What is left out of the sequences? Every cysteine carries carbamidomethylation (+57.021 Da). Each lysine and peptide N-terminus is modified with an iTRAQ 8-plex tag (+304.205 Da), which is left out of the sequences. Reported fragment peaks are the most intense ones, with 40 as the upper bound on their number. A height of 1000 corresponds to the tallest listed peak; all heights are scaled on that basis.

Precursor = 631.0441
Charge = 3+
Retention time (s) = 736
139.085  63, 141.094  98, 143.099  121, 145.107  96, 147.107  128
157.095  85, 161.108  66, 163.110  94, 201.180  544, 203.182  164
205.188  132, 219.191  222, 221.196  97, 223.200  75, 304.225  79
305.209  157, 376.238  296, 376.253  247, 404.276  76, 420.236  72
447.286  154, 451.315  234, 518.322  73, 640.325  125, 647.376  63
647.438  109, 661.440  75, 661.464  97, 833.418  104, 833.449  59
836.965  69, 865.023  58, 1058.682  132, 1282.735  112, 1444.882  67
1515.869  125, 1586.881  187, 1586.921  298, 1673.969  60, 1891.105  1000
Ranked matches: {"AAAEADQIRPLK": "99%"}
Calculated monoisotopic mass: 1890.1148 Da
Precursor mass error: -2.3 ppm
Bonds covered: 7 of 11
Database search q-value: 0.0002
Order taken from the database: A5-D6, Q7-R9, P10-L11
Peak assignments:
- cleaved tag, 305.209
- b1, 376.253
- b2, 447.286
- y1, 451.315
- b3, 518.322
- b4, 647.376
- y3, 661.464
- b6, 833.418
- y6, 1058.682
- y11, 1515.869
- precursor, 1891.105

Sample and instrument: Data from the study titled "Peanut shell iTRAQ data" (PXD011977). The sample is from Arachis hypogaea. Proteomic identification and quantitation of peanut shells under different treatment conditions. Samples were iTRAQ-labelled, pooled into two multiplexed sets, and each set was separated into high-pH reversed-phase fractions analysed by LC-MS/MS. Experimental condition: run type: fraction series; material: shell; extract: high-pH reversed-phase peptide fraction; itraq channels: mixed treatment conditions. Proteolytic enzyme: trypsin. Spectra were acquired on TripleTOF 5600.